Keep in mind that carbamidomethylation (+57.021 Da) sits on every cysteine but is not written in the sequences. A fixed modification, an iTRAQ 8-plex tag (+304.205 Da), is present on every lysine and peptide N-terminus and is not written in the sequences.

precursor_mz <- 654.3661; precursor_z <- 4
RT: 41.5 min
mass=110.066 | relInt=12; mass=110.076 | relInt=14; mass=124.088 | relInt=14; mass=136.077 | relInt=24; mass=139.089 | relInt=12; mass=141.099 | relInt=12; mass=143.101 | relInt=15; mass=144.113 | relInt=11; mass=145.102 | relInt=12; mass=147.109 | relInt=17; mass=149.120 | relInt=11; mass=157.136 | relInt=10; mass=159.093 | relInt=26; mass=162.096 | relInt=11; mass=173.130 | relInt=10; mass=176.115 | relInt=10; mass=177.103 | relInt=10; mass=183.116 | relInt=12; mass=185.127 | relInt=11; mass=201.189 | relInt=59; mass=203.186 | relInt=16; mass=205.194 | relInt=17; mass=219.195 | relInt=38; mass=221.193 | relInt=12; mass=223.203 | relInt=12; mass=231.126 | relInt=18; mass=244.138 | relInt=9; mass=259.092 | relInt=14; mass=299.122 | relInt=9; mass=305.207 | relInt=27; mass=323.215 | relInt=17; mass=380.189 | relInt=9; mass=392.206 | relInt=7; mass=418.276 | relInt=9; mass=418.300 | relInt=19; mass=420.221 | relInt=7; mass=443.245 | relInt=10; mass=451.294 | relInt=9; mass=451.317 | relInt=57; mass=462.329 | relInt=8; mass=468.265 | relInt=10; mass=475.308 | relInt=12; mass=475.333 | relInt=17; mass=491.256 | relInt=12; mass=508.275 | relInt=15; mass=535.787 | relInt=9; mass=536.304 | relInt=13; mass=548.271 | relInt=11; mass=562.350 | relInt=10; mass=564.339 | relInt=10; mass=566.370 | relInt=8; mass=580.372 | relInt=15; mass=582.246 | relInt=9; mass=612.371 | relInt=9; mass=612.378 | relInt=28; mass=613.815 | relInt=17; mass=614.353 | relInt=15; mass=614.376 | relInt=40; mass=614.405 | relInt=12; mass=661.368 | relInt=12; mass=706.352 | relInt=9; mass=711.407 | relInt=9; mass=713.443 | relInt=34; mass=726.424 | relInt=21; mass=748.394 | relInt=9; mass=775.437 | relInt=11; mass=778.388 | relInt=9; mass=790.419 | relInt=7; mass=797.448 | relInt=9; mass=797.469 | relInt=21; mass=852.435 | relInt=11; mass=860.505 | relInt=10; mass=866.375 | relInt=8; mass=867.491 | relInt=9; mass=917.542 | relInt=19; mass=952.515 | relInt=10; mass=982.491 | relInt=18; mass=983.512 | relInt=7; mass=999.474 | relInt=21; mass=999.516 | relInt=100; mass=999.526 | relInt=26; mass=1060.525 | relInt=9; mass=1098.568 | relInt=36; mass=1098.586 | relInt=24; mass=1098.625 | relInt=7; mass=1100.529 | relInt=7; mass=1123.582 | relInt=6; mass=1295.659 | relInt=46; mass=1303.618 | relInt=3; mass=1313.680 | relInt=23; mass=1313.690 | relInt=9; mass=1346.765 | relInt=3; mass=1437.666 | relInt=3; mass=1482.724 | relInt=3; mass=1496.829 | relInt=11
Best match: LGHNASDVQSLSALGFVYK (prob. 99%)
Modified residues: only the fixed ones; Molecular formula: C104[13C]14H188N30[15N]2O34; Matched intensity: 35%; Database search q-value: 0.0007; Precursor neutral mass: 2613.435 Da; Order not shown by the fragments: S6-D7, L11-L14
Peaks accounted for: 136.077 -> Imm-Y, 418.300 -> b1, 451.317 -> y1, 491.256 -> b7-18^2, 535.787 -> y17^4, 612.378 -> b3, 613.815 -> b9^2, 614.376 -> y2, 713.443 -> y3, 726.424 -> b4, 748.394 -> b12-18^2, 797.448 -> b5, 860.505 -> y4, 917.542 -> y5, 982.491 -> b7-17, 999.516 -> b7, 1098.586 -> b8, 1295.659 -> b10-18, 1313.680 -> b10

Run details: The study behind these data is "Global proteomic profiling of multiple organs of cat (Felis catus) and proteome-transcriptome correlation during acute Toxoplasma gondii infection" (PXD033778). The sample derives from Felis catus. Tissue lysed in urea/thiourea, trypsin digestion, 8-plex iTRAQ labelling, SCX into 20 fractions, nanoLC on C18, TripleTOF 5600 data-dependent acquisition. Protein digestion was performed with trypsin. Acquisition was done on TripleTOF 5600.